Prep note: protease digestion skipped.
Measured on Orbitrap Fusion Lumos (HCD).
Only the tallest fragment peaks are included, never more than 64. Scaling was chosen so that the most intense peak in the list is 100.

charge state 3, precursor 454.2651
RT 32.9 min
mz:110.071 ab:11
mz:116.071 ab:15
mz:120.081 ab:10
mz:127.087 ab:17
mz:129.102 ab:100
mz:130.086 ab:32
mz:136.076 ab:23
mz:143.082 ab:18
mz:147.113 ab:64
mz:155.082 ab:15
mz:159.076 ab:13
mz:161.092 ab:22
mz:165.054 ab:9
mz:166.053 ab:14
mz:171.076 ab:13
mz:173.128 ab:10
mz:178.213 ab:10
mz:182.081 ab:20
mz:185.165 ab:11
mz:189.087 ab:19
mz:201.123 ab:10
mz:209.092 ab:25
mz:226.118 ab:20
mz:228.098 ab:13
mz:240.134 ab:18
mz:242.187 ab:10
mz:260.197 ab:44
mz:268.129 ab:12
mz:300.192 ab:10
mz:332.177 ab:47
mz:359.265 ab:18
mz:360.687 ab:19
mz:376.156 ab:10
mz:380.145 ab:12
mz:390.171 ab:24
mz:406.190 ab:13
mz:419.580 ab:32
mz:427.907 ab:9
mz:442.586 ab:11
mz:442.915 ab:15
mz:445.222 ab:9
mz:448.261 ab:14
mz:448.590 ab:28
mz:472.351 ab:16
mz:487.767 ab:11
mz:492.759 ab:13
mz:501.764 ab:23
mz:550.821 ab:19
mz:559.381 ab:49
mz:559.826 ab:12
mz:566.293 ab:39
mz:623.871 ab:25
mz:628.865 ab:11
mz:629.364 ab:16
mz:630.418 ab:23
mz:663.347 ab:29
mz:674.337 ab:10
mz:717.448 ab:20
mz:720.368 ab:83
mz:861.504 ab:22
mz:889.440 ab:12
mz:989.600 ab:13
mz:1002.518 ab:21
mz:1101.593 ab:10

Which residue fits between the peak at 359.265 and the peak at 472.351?
Gap 113.086: leucine or isoleucine (L/I), residue mass 113.084.

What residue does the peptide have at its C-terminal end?
Lysine, i.e. K.

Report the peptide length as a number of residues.
Residues: 13.

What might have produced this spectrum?
1) NKEKGSSASLVLK	0.99

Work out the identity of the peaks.
mz,ion
129.102,y1-H2O
130.086,y1-NH3
147.113,y1
226.118,b2-NH3
242.187,y2-H2O
260.197,y2
300.192,internal-SLV
359.265,y3
445.222,b9++
448.261,parent-H2O+++
448.590,parent-NH3+++
472.351,y4
492.759,b10-H2O++
501.764,b10++
550.821,y11-H2O++
559.381,y5
559.826,y11++
623.871,y12++
630.418,y6
717.448,y7
861.504,y9
889.440,b9
989.600,y10
1002.518,b10
1101.593,b11